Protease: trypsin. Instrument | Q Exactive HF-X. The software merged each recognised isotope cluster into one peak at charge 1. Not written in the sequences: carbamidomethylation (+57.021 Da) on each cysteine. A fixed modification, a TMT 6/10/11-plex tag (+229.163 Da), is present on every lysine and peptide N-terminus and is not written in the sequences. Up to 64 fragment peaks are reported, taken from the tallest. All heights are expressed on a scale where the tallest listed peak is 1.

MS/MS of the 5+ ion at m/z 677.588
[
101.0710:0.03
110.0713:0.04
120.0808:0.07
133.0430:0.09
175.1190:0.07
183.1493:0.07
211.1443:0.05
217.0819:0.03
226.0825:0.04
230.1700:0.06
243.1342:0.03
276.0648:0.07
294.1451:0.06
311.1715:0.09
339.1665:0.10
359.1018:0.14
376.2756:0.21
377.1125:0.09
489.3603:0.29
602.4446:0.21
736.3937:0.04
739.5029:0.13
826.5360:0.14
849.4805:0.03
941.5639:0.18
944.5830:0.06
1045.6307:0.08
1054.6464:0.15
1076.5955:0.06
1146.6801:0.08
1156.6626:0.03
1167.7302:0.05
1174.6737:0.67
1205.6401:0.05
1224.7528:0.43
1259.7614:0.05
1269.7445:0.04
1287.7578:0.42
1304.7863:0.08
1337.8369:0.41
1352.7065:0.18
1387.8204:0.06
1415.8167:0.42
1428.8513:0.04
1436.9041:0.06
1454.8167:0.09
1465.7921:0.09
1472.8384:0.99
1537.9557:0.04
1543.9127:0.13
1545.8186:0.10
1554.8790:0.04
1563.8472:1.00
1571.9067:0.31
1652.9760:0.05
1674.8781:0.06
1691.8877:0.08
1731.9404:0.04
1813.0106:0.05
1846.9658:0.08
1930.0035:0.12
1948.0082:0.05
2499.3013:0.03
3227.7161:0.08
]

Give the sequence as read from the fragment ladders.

Since the precursor at m/z 677.588 has charge 5+, its neutral mass is 3382.904 Da.

y ions: C-terminus first, starting mass water plus a proton (19.018):
y1 376.2756: +357.2578 = K(+229.16)
y2 489.3603: +113.0847 = L/I
y3 602.4446: +113.0843 = L/I
y4 739.5029: +137.0583 = H
y5 826.5360: +87.0331 = S
y6 941.5639: +115.0279 = D
y7 1054.6464: +113.0825 = L/I
y8 1167.7302: +113.0838 = L/I
y9 1224.7528: +57.0226 = G
y10 1337.8369: +113.0841 = L/I
y11 1436.9041: +99.0672 = V
y12 1537.9557: +101.0516 = T
y13 1652.9760: +115.0203 = D
y14 1813.0106: +160.0346 = C(+57.02)
From the last y ion to the whole peptide (MH+): 1570.90 = residues left unassigned

b ladder (N-terminus first), start = proton (1.007):
b 944.5830: +943.5757 = residues left unassigned
b 1045.6307: +101.0477 = T
b 1174.6737: +129.0430 = E
b 1287.7578: +113.0841 = L/I
b 1415.8167: +128.0589 = Q
b 1472.8384: +57.0217 = G
b 1571.9067: +99.0683 = V
b 1731.9404: +160.0337 = C(+57.02)
b 1846.9658: +115.0254 = D
b 1948.0082: +101.0424 = T

These singly charged ions give only part of the sequence: {943.5757}TELQGVCDTVLGLLDSHLLK. Each L may be isoleucine.

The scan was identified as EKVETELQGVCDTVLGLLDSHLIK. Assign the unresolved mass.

[+229.1629]-EK[+229.1629]VE accounts for the 943.5757 gap (calc. 943.574).
Total: 3382.899 Da calculated, 3382.904 Da from the precursor.

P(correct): 99%
Explained peaks:
1472.8384	b9
1174.6737	b6
1224.7528	y9
1287.7578	b7
1415.8167	b8
1337.8369	y10
1571.9067	b10
489.3603	y2
602.4446	y3
376.2756	y1
941.5639	y6
1054.6464	y7
359.1018	int(CDT-H2O)
826.5360	y5
739.5029	y4
1543.9127	a10
1930.0035	b13-H2O
1454.8167	b9-H2O
133.0430	Imm-C(cam)
377.1125	int(CDT)
1146.6801	a6
1846.9658	b12
1045.6307	b5
276.0648	int(CD)
1436.9041	y11
944.5830	b4
1387.8204	a8
230.1700	intact tag
1813.0106	y14
1167.7302	y8
1259.7614	a7
1948.0082	b13
1652.9760	y13
1537.9557	y12
110.0713	Imm-H
1731.9404	b11
1554.8790	b10-NH3
1269.7445	b7-H2O
243.1342	int(EL)
101.0710	Imm-Q
217.0819	int(DT)
1156.6626	b6-H2O